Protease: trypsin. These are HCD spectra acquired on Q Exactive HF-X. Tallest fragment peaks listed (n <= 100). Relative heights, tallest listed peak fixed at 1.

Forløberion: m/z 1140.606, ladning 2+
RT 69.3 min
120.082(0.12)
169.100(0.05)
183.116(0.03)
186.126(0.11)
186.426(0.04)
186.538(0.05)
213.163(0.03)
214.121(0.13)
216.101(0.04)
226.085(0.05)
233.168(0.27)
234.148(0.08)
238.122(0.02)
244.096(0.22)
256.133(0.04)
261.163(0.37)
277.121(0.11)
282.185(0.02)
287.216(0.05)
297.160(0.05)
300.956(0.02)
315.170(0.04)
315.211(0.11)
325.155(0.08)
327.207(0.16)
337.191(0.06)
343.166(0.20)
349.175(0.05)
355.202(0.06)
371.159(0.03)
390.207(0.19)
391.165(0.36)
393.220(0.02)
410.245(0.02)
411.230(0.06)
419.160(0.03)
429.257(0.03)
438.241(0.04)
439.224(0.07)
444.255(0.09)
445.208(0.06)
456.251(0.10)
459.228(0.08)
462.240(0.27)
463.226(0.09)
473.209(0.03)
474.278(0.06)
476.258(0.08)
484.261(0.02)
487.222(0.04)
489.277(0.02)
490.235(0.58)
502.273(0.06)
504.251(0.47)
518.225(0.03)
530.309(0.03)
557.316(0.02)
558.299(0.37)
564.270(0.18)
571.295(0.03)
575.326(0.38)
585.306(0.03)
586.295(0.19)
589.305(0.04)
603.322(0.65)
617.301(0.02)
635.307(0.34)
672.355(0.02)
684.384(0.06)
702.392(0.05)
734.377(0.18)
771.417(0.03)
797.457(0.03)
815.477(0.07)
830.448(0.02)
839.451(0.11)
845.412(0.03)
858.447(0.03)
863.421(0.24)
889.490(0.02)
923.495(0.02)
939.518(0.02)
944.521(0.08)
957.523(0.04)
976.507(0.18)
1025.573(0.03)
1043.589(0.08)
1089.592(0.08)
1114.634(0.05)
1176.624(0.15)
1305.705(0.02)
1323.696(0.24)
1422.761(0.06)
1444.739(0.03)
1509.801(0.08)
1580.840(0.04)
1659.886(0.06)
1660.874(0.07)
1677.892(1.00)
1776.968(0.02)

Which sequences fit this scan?
IFENVPASVFSLIEVATNDSK
Confidence: 99%

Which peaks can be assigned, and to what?
120.082 = immonium F, 169.100 = int PA, 186.126 = int NV-CO, 214.121 = int NV, 216.101 = int TN, 226.085 = int EN-H2O, 233.168 = a2, 234.148 = y2, 238.122 = int PAS-H2O, 244.096 = int EN, 256.133 = int PAS, 261.163 = b2, 277.121 = int FE, 325.155 = int ENV-H2O, 343.166 = int ENV, 349.175 = y3, 355.202 = int VPAS, 390.207 = b3, 391.165 = int FEN, 445.208 = y4-H2O, 463.226 = y4, 476.258 = a4, 487.222 = b4-NH3, 490.235 = int FENV, 502.273 = int PASVF, 504.251 = b4, 564.270 = y5, 575.326 = a5, 585.306 = b5-H2O, 586.295 = b5-NH3, 589.305 = int PASVFS, 603.322 = b5, 617.301 = y6-H2O, 635.307 = y6, 734.377 = y7, 771.417 = b7, 830.448 = y16-H2O^2, 839.451 = y16^2, 845.412 = y8-H2O, 858.447 = b8, 863.421 = y8, 957.523 = b9, 976.507 = y9, 1089.592 = y10, 1176.624 = y11, 1323.696 = y12, 1422.761 = y13, 1509.801 = y14, 1580.840 = y15, 1659.886 = y16-H2O, 1660.874 = y16-NH3, 1677.892 = y16, 1776.968 = y17

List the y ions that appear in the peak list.
y2, y3, y4, y5, y6, y7, y8, y9, y10, y11, y12, y13, y14, y15, y16 and y17.

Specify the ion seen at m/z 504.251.
The signal at m/z 504.251 is annotated b4: the first 4 residues (IFEN), charge 1+.